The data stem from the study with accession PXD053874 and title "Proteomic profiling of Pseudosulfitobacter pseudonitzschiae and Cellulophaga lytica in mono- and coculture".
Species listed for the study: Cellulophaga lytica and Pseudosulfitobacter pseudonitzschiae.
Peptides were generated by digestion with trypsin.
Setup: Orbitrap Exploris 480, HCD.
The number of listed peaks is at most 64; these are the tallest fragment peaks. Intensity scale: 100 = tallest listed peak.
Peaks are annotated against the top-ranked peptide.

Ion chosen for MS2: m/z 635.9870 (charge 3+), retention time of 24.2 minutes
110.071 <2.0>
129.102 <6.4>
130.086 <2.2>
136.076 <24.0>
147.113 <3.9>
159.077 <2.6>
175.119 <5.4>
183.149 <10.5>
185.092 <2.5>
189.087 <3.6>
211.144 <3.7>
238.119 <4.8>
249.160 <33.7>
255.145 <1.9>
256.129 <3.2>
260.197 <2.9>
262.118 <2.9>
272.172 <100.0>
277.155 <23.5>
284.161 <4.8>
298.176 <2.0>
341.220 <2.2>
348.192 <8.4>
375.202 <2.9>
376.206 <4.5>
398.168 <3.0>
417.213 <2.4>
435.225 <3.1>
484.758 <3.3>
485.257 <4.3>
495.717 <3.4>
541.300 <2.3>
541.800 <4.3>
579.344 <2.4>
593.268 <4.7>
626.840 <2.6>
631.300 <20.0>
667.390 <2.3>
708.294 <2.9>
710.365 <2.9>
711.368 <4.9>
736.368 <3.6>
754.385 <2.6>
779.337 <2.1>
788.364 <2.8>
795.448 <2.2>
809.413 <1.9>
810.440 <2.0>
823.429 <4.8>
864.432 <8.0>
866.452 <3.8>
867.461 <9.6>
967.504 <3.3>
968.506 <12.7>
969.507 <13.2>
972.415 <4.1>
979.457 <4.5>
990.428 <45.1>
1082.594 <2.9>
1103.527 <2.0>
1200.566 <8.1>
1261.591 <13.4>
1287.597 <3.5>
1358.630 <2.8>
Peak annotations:
- 175.119: y1 +R
- 272.172: y2 +P
- 710.365: y6
- 864.432: y8 +GP
- 979.457: y9 +N(deam)
- 1261.591: y12 +PNA
- 631.300: y12^2
- 736.368: y14^2 +PI
- 277.155: b2 +YL
- 348.192: b3 +A
- 435.225: b4 +S
- 255.145: y2-17
- 417.213: b4-18
- 249.160: a2
- 159.077: internal AS
- 183.149: internal PI-28
- 185.092: internal SP
- 211.144: internal PI
- 238.119: internal ASP-18
- 256.129: internal ASP
- 298.176: internal SPI
- 398.168: internal PNAN(deam)
- 110.071: immonium H
- 136.076: immonium Y
Top candidate: YLASPIPNAN(deam)GPHVSDPR
Certainty: high, 98%
Other possibilities: -
Calculated monoisotopic mass: 1904.9381 Da | Matched intensity: 59% | Cleavages seen: 9 of 17 | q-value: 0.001 | Species: Cellulophaga lytica | Observed mass: 1904.939 Da | Order taken from the database: Y1-L2, P5-I6, P7-A9, G11-P12, H13-D16